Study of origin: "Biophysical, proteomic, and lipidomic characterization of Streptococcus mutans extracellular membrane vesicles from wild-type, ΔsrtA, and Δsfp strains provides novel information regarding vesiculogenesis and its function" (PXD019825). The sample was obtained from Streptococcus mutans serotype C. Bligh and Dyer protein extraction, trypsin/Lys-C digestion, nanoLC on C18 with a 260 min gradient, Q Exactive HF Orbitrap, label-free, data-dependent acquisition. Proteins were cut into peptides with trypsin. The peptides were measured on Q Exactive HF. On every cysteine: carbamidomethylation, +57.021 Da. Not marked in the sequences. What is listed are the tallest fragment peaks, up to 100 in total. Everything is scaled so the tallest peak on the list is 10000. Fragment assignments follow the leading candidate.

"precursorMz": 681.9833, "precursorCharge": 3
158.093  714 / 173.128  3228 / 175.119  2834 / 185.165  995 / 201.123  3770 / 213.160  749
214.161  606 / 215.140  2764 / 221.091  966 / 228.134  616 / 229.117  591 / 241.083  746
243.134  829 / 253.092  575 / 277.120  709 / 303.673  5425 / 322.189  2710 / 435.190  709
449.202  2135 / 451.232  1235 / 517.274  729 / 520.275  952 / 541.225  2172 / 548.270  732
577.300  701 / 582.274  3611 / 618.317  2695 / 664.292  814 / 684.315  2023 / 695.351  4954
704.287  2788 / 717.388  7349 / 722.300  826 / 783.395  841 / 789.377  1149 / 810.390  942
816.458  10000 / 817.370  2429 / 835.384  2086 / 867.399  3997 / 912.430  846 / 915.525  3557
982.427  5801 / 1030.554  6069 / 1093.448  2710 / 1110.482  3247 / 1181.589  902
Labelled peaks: y1 +R 175.119 | y2 +F 322.189 | y3 +E 451.232 | y4 +M 582.274 | y5 +I 695.351 | y6 +D 810.390 | y7 +G 867.399 | y8 +D 982.427 | y9 +Q 1110.482 | b6 722.300 | b7 +I 835.384 | y1-NH3 158.093 | y9-NH3 1093.448 | b2-H2O 241.083 | b5-H2O 541.225 | b6-H2O 704.287 | b7-H2O 817.370 | int(IV-CO) 185.165 | int(DI-CO) 201.123 | int(IV) 213.160 | int(VQ) 228.134 | int(DI) 229.117 | int(EF) 277.120 | int(KDYI) 520.275
Best candidate: EEGKDYIVQDGDIMEFR
Est. probability: 0.99
PTMs: none
Formula: C88H134N22O32S
Calculated monoisotopic mass: 2042.9255 Da
Share of listed intensity explained: 48%
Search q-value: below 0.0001
Source protein: Ribosome-binding ATPase YchF (ychF, A0AAX1K1Y5)
Residues: 352-368
Neutral mass: 2042.928 Da
Order taken from the database: E1-Y6